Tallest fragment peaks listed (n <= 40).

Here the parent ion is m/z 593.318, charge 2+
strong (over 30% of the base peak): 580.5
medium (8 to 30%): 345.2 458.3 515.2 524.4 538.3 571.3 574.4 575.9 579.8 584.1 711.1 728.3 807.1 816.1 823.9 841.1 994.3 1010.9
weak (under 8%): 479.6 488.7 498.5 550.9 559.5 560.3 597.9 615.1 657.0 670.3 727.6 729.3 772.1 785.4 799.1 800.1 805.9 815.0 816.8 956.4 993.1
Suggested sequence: DNGNDVIIGIR
ID confidence: 0.99
Could also be: none found
Mods: none
Elemental formula: C49H84N16O18
Share of listed intensity explained: 34%
Bond coverage: 6 of 10
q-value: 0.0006
Organism: Trichococcus patagoniensis
Precursor neutral mass: 1184.621 Da
Order not shown by the fragments: D1-N2, G3-N4, G9-R11
Marked peaks:
345.2,y3
458.3,y4
571.3,y5
670.3,y6
785.4,y7
956.4,y9
615.1,b6
728.3,b7
841.1,b8
711.1,b7-NH3
994.3,b10-NH3
584.1,parent-H2O++
729.3,b7 iso1

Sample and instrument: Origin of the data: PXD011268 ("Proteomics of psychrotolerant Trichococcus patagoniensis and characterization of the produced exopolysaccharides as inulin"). Species sampled: Trichococcus patagoniensis. Enzyme: trypsin. Measured on LTQ Orbitrap (CID). Fragment m/z values are accurate only to about 0.5.